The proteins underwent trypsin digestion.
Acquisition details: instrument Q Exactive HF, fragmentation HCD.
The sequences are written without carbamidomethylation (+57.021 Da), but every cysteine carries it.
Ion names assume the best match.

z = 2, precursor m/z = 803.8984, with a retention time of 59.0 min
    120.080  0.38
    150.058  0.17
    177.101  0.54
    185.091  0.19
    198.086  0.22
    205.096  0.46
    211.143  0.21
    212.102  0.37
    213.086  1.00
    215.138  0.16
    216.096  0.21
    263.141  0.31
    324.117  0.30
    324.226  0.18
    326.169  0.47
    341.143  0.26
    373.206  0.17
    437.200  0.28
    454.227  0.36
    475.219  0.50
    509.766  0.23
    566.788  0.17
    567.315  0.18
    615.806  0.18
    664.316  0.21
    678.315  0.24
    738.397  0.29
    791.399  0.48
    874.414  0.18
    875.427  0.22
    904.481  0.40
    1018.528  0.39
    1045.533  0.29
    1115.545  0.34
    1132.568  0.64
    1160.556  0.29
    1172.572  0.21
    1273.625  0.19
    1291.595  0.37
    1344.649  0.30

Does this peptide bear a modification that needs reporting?
Modifications to report: none.

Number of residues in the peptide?
Number of residues: 14.

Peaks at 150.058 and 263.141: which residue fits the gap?
That is a gap of 113.083, so it matches leucine or isoleucine (L/I) (residue mass 113.084).

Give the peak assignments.
y(1) 150.058, int PD-CO 185.091, b(2) 212.102, int PD 213.086, y(2) 263.141, b(3)-NH3 324.117, int PDL 326.169, b(3) 341.143, b(4)-NH3 437.200, b(4) 454.227, y(4) 475.219, b(9)++ 509.766, b(10)++ 566.788, b(12)-NH3++ 664.316, b(6) 678.315, b(7) 791.399, b(8) 904.481, b(9) 1018.528, b(10)-NH3 1115.545, b(10) 1132.568, b(12) 1344.649

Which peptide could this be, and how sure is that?
NPEISHILNNPDLM - 99%

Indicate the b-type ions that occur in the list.
b2, b3, b4, b6, b7, b8, b9, b10 and b12.

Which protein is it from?
Ubiquilin (LOC116300096, A0A6P8IDY6, Actinia tenebrosa), residues 194 to 207.

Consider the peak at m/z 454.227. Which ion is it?
The ion b(4) gives the peak at m/z 454.227; it corresponds to the first 4 residues (NPEI), charge 1+.